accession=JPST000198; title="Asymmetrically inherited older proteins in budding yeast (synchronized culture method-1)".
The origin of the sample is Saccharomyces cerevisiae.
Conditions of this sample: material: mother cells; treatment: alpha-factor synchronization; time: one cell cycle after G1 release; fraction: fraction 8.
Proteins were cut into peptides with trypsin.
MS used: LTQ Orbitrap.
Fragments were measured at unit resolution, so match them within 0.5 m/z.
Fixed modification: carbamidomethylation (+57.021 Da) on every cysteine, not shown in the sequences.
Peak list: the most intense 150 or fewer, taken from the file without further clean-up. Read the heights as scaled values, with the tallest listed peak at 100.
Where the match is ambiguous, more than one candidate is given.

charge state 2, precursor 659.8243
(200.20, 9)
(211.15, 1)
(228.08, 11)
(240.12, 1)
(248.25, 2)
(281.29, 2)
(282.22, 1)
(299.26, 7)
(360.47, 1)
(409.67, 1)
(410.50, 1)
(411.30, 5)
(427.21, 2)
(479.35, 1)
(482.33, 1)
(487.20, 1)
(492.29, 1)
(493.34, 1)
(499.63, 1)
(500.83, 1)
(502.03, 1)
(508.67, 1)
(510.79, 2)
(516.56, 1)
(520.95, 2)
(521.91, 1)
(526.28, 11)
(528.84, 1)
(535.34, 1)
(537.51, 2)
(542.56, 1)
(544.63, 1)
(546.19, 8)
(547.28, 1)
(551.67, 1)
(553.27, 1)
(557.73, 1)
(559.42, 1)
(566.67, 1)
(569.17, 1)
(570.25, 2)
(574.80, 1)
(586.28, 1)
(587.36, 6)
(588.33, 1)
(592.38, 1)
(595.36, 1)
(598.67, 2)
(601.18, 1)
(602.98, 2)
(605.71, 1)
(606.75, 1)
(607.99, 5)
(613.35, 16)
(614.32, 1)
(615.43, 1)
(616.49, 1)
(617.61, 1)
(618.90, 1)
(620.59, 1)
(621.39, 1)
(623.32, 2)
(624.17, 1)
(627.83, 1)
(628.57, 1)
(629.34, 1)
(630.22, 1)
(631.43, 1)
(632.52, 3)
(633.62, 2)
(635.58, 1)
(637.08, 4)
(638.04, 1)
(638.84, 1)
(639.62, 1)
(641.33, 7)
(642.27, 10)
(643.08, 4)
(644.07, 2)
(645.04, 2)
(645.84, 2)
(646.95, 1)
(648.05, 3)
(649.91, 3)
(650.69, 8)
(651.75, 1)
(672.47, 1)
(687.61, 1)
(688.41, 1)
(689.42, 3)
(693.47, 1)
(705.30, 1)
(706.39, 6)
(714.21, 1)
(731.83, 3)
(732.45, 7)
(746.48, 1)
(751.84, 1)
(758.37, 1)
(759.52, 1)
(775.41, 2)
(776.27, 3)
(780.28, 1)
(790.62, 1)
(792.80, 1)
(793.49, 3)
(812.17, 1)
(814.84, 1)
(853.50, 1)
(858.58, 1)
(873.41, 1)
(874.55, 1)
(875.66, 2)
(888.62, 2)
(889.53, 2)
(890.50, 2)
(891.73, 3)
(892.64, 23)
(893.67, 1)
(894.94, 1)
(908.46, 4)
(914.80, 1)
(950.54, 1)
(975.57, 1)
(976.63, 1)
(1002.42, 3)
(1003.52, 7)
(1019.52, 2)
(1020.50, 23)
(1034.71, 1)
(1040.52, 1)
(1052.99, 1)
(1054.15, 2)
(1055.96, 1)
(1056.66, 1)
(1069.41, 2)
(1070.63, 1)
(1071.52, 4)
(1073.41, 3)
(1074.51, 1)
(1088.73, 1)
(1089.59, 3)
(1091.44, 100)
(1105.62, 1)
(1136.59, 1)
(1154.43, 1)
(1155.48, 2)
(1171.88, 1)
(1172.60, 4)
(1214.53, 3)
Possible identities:
* NIAQCLSDYTK(+6.02)	high, 99%
Modified residues: a heavy SILAC label on K11 | Formula: C49[13C]6H89N15O20S | Calculated monoisotopic mass: 1317.6330 Da | Explained intensity: 50% | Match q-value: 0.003 | Protein match: Nucleoporin NUP192 (NUP192, P47054) | Measured neutral mass: 1317.634 Da
Peak labels:
200.20  a2
228.08  b2
299.26  b3
427.21  b4
546.19  y9^2+
587.36  b5
588.33  b5 isotope
602.98  y10^2+
650.69  precursor-H2O^2+
732.45  y6
892.64  y7
893.67  y7 isotope
1002.42  y8-H2O
1003.52  y8-NH3
1020.50  y8
1091.44  y9